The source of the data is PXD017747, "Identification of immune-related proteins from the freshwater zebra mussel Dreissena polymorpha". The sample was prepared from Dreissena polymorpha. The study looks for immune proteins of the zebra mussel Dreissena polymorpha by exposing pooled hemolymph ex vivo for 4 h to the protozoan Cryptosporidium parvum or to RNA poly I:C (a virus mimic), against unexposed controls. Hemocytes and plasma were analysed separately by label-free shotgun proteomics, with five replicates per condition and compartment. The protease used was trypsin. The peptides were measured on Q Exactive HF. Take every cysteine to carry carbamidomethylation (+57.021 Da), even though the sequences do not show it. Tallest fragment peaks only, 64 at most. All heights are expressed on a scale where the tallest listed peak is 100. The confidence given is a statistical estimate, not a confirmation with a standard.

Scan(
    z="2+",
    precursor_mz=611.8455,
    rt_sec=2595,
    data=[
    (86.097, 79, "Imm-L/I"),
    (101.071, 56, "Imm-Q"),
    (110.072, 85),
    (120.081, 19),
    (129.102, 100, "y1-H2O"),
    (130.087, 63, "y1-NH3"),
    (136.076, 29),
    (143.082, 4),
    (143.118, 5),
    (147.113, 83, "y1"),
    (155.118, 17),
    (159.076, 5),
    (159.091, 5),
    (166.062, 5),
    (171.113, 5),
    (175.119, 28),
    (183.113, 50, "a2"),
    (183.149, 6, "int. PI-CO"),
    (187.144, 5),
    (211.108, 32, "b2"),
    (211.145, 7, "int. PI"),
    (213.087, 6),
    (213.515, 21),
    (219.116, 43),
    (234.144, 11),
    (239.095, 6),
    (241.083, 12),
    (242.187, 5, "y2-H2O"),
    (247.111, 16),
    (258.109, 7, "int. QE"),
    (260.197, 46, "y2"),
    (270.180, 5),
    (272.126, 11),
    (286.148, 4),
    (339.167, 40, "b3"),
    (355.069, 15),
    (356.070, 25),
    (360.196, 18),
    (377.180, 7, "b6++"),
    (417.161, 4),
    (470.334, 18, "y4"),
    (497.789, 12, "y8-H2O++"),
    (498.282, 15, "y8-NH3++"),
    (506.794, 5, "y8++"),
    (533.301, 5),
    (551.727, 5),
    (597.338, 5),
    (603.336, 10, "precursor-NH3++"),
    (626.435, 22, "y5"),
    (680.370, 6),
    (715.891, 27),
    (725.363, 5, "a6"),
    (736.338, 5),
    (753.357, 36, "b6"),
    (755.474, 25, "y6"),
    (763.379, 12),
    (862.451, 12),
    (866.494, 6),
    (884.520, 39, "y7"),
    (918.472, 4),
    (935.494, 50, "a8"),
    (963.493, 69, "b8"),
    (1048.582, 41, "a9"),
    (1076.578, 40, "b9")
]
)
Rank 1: [Gln->pyro-Glu]-QVQEERPILK
Match probability: 99%
Molecular formula: C54H91N15O17
Theoretical neutral mass: 1221.6717 Da
Error: +3.8 ppm
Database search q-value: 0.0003
Source protein: NTR domain-containing protein (DPMN_172131, A0A9D4E2J1)
Protein positions: 1442-1451
Species: Dreissena polymorpha
Precursor neutral mass: 1221.676 Da
Residues the ladder does not order: Q1-V2, P7-I8